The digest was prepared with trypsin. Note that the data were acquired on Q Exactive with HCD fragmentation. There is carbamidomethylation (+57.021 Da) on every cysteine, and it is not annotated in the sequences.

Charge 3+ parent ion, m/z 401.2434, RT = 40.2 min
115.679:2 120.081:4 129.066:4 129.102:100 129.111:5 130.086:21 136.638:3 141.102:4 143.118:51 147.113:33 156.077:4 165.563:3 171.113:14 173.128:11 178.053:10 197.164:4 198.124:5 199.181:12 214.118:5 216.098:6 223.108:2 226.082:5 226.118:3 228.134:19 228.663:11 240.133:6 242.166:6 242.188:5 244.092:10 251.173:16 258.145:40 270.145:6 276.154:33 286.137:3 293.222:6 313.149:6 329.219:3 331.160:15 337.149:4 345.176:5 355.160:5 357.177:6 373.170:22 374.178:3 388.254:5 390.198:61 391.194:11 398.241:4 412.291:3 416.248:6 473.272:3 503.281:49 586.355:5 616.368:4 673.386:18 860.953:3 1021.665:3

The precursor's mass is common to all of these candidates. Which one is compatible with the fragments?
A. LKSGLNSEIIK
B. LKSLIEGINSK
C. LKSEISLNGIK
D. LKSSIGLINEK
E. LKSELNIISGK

Candidate D: LKSSIGLINEK. Matched fragment ions of the b and y series: 3 for A, 3 for B, 3 for C, 10 for D and 3 for E.

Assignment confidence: confident, 99%
Annotation: 129.10 is y1-H2O, 390.20 is y3, 143.12 is internal IG-CO, 503.28 is y4, 258.15 is y2-H2O, 147.11 is y1, 276.15 is y2, 373.17 is y3-NH3, 130.09 is y1-NH3, 228.13 is internal IN, 673.39 is y6, 171.11 is internal IG, 244.09 is internal NE, 216.10 is internal NE-CO, 357.18 is internal INE, 416.25 is b4, 388.25 is a4, 226.08 is internal NE-H2O, 345.18 is internal SSIG, 242.19 is b2, 586.36 is b6, 616.37 is y5, 398.24 is b4-H2O, 329.22 is b3